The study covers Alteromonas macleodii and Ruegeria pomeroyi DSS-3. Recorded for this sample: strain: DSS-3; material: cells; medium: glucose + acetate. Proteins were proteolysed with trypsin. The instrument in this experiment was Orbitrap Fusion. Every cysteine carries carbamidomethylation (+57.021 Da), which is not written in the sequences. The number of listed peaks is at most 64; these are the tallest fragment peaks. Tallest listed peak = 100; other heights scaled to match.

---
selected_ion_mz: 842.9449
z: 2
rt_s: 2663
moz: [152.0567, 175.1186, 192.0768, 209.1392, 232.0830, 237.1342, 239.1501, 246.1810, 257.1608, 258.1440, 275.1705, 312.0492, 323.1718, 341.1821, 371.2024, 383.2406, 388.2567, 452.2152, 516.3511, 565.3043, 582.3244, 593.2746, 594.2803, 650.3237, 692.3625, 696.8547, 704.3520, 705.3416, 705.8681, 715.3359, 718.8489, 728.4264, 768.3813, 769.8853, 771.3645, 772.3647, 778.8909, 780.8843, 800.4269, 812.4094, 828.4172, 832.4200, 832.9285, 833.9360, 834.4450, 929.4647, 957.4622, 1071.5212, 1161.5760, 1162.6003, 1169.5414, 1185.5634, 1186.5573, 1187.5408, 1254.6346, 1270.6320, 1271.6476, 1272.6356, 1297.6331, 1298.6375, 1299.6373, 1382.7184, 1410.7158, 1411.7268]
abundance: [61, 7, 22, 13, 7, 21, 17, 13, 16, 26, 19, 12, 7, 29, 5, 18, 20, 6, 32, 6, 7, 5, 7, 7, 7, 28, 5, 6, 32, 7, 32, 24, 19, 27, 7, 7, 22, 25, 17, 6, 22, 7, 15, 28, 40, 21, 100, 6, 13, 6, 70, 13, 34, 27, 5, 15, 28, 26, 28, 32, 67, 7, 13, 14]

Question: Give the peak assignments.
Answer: 275.1705 = y2 +QK, 388.2567 = y3 +L, 516.3511 = y4 +K, 728.4264 = y6 +PD, 371.2024 = b3 +VRD, 715.3359 = b7, 828.4172 = b8 +I, 957.4622 = b9 +E, 1169.5414 = b11 +PD, 1297.6331 = b12 +K, 1410.7158 = b13 +L, 705.8681 = b13^2+, 769.8853 = b14^2+ +Q, 257.1608 = y2-H2O, 258.1440 = y2-NH3, 239.1501 = b2-NH3, 696.8547 = b13-H2O^2+, 800.4269 = a8, 929.4647 = a9, 1382.7184 = a13, 833.9360 = p-H2O^2+, 341.1821 = int(PDK), 582.3244 = int(PDKLQ), 834.4450 = p-H2O^2+ M+1, 1298.6375 = b12 M+1, 1411.7268 = b13 M+1

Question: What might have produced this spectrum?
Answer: VRDEGTGIEPDKLQK, confident

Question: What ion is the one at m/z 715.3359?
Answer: m/z 715.3359 is assigned as b7, that is, the first 7 residues (VRDEGTG), charge 1+.

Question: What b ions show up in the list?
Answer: b3, b7, b8, b9, b11, b12, b13 and b14.

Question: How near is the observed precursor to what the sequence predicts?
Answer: Expected m/z 842.9469; deviation -2.3 ppm.

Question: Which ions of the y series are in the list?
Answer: y2, y3, y4 and y6.